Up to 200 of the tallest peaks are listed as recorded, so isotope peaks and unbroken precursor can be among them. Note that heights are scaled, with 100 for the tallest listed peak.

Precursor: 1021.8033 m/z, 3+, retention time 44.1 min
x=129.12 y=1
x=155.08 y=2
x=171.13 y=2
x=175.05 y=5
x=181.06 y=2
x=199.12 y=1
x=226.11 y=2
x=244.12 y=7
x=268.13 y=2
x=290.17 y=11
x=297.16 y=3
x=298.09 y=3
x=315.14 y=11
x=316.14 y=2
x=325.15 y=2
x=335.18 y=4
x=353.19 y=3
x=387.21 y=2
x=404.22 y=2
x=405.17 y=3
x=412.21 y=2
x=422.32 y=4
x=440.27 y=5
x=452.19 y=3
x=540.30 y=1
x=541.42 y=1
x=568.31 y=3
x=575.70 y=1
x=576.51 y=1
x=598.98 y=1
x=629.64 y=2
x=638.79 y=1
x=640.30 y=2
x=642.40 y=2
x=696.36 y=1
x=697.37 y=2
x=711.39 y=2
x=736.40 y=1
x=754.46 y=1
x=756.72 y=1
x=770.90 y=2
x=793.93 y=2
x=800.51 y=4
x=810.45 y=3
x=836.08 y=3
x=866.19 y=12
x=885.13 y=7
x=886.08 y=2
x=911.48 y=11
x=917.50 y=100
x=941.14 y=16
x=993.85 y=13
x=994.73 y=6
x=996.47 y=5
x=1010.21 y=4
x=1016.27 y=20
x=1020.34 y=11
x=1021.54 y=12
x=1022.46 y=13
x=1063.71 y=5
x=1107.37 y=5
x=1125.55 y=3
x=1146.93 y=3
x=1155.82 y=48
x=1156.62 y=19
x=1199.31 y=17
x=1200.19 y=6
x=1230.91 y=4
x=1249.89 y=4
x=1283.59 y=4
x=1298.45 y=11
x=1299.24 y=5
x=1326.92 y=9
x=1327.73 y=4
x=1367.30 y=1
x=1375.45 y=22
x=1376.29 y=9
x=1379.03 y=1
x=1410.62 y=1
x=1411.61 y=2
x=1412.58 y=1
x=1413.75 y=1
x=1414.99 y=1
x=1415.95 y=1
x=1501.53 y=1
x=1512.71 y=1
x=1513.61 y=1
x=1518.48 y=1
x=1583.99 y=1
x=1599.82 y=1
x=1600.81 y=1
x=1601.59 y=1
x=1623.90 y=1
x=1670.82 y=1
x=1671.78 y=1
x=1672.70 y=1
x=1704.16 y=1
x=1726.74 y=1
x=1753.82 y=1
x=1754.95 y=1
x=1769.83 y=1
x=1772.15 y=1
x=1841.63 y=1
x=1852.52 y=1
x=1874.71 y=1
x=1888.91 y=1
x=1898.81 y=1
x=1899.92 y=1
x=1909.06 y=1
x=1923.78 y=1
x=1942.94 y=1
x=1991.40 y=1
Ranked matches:
1. QDAPGPTSPSSPTAVASTQSAEWNKYDDR (99%)
Elemental formula: C129H195N37O50 | Monoisotopic mass: 3062.3854 Da | Error: +0.9 ppm | Intensity explained: 61% | Cleavages seen: 19 of 28 | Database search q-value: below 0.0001 | Protein: Uveal autoantigen with coiled-coil domains and ankyrin repeats (Uaca, Q8CGB3) | Taxon: Mus musculus | Order not fixed by the main ion series: Q1-D2, P9-S10, S11-V15, S17-T18, S20-A21, N24-K25
Peak assignments:
ion	m/z
y1	175.05
y2	290.17
y3	405.17
y4	568.31
y6	810.45
y7	996.47
y8	1125.55
y10	1283.59
y11	1411.61
y13++	800.51
y14++	836.08
y19++	1063.71
y21++	1155.82
y22++	1199.31
y23++	1249.89
y24++	1298.45
y24+++	866.19
y25++	1326.92
y26++	1375.45
y26+++	917.50
y27+++	941.14
b2	244.12
b3	315.14
b2-H2O	226.11
b3-H2O	297.16
b3-NH3	298.09
b5-NH3	452.19
y26-H2O+++ or y26-NH3+++	911.48
y11 isotope	1412.58

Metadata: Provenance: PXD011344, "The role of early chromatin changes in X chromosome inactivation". Sample: Mus musculus. Nuclear extracts, anti-FLAG M2 magnetic bead IP, on-bead trypsin/LysC digestion, C18 StageTip desalting; nano-LC on 50 cm C18 column, 100 min gradient, Orbitrap Fusion with HCD fragmentation and ion trap MS2; label-free quantification. Recorded for this sample: strain: TX1072 female embryonic stem cell line or derived clone; material: embryonic stem cell nuclear extract; extract: anti-FLAG immunoprecipitation, on-bead digest. The protease here was trypsin. Instrument: Orbitrap Fusion, HCD. Fragment m/z values are accurate only to about 0.5.